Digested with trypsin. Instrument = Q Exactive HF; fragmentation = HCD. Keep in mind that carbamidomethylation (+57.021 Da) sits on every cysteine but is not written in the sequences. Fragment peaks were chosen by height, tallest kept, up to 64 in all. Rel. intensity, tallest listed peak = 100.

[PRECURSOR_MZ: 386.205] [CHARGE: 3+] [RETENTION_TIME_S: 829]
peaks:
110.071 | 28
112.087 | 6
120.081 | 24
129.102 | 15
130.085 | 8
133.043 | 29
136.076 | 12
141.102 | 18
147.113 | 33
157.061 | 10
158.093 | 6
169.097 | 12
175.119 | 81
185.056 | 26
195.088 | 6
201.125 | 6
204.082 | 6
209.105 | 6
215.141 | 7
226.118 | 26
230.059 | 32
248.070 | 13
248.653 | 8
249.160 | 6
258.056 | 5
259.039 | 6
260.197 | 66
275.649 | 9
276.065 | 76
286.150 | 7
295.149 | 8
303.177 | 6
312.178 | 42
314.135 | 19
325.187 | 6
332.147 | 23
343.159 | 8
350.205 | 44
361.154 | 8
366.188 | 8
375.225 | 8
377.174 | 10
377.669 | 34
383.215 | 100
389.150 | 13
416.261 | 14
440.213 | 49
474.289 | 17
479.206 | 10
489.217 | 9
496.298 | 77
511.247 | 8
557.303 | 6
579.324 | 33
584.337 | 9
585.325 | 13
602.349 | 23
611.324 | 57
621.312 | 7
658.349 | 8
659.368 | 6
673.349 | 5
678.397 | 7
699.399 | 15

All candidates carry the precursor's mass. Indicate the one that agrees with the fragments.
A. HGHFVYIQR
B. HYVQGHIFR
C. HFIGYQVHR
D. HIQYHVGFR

HGHFVYIQR, option A.

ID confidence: secure, 99%
Identified fragments:
110.071  imm H
112.087  imm R-NH3
120.081  imm F
136.076  imm Y
158.093  y1-NH3+
175.119  y1+
195.088  b2+
286.150  y2-NH3+
303.177  y2+
314.135  b3-H2O+
332.147  b3+
416.261  y3+
579.324  y4+
678.397  y5+